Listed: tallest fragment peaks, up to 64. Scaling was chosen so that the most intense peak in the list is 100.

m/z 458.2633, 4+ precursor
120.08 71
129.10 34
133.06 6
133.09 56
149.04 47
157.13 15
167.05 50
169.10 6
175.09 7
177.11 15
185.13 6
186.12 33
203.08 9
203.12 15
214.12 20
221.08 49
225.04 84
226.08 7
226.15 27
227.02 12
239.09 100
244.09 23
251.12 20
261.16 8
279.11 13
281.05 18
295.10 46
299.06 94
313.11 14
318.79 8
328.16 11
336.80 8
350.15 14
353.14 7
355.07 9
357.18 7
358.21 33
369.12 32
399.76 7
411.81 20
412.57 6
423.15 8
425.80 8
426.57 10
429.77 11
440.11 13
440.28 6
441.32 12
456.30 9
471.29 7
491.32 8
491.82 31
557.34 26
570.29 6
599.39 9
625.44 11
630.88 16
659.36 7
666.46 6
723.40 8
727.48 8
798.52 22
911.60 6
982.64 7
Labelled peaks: {"133.06": "y1", "261.16": "y2", "358.21": "y3", "471.29": "y4", "599.39": "y5", "727.48": "y6", "798.52": "y7", "399.76": "y7^2", "911.60": "y8", "456.30": "y8^2", "982.64": "y9", "491.82": "y9^2", "557.34": "y10^2", "630.88": "y11^2", "214.12": "b2", "328.16": "b3", "570.29": "b5", "186.12": "a2", "350.15": "internal FMA", "357.18": "internal NEI", "441.32": "internal IAKK", "120.08": "imm F"}
Putative peptide: NVNEIFMAIAKKLPKN
Conf.: secure, 99%
Mods: none; Molecular formula: C83H140N22O22S; Precursor mass error: +0.4 ppm; Intensity explained: 28%; Bonds covered: 13 of 15; Observed mass: 1829.024 Da; Stretches of unproven order: N1-V2, E4-I5

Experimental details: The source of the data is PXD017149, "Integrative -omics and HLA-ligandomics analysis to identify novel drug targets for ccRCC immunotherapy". The specimen is from Homo sapiens. Conditions of this sample: material: tumor tissue; clinical group: clear cell renal cell carcinoma; extract: HLA class II peptides (Tü39 and L243 immunoprecipitation). No enzymatic digestion preceded the measurement of these peptides. Run on LTQ Orbitrap, fragmented with HCD.